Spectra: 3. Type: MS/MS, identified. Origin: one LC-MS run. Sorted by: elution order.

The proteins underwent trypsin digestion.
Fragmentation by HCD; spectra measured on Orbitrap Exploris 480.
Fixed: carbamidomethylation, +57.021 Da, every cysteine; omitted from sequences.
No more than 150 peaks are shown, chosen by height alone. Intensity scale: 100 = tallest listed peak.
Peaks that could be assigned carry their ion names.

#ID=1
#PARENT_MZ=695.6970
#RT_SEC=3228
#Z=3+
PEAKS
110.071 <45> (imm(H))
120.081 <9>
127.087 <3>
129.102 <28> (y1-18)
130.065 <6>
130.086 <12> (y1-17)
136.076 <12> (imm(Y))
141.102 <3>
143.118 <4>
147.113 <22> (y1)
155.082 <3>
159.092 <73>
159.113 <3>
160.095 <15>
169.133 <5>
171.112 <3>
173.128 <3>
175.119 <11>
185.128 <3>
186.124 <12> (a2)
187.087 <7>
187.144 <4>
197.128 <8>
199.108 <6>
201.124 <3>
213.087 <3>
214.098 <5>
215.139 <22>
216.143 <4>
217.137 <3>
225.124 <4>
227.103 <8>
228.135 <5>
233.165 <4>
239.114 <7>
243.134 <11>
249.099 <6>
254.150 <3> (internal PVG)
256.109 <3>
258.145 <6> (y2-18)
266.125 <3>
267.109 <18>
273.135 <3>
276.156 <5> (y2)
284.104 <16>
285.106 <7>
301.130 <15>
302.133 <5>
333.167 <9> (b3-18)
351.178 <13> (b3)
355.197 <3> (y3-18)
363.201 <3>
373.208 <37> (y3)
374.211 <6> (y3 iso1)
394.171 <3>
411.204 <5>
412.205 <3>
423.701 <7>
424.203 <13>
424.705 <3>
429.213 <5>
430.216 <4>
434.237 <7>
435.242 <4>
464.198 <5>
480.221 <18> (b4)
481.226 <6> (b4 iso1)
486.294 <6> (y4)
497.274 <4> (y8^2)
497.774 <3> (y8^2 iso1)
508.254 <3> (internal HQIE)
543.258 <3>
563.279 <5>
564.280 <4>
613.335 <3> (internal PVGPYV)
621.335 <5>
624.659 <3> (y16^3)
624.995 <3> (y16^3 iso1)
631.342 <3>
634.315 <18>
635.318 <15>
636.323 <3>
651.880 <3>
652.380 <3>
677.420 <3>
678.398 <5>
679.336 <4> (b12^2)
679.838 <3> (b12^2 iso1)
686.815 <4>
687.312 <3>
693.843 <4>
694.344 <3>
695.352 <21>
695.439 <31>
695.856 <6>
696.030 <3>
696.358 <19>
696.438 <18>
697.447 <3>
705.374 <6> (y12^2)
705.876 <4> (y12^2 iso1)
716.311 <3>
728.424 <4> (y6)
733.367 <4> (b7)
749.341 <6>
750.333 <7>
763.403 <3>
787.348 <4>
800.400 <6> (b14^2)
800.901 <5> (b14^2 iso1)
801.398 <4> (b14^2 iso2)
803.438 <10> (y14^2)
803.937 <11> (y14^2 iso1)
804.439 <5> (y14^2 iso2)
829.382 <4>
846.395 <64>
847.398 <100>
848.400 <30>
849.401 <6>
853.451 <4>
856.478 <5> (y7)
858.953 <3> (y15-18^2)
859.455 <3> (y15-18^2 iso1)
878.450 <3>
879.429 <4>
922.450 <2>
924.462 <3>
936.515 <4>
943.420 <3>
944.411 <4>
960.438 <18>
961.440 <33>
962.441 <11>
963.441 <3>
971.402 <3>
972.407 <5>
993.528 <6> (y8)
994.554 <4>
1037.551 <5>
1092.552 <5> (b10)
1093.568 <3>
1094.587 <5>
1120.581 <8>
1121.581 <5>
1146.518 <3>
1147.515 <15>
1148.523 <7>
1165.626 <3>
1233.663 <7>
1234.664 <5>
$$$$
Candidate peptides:
- NVHEPVGPYVHQIEIPEK (prob. 99%)
Monoisotopic mass: 2084.0691 Da | Precursor error: +0.0 ppm

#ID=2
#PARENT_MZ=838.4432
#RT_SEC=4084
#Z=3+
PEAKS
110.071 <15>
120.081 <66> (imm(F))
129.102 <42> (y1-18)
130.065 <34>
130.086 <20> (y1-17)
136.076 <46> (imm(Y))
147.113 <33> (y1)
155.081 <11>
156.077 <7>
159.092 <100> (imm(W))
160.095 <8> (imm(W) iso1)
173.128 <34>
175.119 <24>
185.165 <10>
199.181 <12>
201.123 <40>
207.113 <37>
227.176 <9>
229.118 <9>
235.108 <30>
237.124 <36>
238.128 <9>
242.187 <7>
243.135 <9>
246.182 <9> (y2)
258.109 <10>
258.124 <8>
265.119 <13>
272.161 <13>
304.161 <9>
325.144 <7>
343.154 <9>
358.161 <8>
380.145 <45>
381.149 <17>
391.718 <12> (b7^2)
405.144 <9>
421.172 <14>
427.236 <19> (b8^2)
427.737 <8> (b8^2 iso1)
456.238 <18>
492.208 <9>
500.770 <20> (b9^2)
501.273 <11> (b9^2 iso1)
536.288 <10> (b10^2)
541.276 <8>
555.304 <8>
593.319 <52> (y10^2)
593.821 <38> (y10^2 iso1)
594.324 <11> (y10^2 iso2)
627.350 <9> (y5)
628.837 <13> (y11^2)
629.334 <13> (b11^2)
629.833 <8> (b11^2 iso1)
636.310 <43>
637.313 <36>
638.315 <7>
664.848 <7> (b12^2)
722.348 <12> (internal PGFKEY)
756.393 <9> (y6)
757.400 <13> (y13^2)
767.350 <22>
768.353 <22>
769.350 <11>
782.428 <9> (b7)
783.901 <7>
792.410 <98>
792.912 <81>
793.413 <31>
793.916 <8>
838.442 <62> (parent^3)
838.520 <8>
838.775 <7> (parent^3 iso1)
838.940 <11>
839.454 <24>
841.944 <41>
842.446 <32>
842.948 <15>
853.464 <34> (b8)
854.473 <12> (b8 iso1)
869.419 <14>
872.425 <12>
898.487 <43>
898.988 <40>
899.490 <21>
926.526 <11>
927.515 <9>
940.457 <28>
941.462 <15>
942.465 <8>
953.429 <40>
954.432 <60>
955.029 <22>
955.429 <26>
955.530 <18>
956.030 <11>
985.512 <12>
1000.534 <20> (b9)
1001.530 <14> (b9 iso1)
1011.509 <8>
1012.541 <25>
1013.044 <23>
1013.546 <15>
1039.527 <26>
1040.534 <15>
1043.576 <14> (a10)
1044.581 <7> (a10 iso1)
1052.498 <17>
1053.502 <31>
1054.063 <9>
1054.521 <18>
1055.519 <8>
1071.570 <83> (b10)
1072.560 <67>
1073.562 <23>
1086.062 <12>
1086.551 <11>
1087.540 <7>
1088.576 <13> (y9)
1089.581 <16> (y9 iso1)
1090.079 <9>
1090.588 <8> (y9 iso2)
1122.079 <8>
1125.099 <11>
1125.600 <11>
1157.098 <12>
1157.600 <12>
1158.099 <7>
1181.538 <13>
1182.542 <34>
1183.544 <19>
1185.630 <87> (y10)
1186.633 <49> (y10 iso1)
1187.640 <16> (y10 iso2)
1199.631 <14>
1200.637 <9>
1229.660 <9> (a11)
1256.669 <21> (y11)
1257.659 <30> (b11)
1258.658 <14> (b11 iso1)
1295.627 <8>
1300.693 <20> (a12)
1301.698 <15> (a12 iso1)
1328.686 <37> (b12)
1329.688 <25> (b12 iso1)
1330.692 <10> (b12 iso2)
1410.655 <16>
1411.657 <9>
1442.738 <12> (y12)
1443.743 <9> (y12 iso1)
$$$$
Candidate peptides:
- NAQRLQAAFAWAPGFKEYFAVK (prob. 99%)
Monoisotopic mass: 2512.3015 Da | Precursor error: +2.5 ppm

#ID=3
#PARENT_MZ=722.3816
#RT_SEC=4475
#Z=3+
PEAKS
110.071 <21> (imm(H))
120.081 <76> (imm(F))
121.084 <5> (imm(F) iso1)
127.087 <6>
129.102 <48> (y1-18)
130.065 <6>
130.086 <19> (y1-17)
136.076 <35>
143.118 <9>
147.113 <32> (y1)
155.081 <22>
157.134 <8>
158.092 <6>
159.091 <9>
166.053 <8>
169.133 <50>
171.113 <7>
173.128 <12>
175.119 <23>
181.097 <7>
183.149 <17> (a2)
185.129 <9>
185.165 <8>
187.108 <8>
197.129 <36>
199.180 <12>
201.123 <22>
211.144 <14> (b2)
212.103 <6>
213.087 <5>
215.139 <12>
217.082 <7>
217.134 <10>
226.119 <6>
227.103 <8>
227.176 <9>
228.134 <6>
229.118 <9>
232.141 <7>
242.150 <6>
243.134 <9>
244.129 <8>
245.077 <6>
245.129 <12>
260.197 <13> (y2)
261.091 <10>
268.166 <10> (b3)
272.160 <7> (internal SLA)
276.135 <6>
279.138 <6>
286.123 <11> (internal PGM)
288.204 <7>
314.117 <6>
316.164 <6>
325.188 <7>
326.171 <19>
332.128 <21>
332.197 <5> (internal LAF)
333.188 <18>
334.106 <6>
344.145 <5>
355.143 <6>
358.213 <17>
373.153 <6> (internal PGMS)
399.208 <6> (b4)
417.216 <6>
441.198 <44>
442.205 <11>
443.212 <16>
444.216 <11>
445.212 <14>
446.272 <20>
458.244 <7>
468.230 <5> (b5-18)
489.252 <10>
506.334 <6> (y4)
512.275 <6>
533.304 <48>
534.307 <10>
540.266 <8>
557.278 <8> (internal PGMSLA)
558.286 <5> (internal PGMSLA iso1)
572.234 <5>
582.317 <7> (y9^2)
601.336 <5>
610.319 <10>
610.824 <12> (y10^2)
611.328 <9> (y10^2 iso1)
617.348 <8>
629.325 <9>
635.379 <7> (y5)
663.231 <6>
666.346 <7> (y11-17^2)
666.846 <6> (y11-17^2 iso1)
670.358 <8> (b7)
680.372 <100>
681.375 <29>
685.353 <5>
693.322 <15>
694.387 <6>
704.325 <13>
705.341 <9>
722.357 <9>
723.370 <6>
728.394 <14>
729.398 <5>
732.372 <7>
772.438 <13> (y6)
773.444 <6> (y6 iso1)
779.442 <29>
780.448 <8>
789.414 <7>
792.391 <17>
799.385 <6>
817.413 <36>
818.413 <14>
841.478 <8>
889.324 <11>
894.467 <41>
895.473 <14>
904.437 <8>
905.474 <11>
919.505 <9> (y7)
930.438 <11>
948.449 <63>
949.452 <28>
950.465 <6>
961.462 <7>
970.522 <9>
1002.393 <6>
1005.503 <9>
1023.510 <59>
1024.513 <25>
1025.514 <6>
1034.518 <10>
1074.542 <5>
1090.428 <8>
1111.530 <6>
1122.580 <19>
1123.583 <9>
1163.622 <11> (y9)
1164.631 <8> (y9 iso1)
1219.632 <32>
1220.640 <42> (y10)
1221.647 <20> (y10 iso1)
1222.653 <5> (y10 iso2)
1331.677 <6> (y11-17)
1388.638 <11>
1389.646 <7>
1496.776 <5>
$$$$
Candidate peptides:
- LPGMSLAFQGPFFHEFVIK (prob. 99%)
Monoisotopic mass: 2164.1180 Da | Precursor error: +2.3 ppm
Probable second peptide in the scan: ADM[Oxidation]VDDPELMELVEM[Oxidation]EIR (3+), giving y1 175.119, y2 288.204, b3 334.106, b6 663.231, y5 693.322, y6 792.391, b8 889.324, y7 905.474, y8 1034.518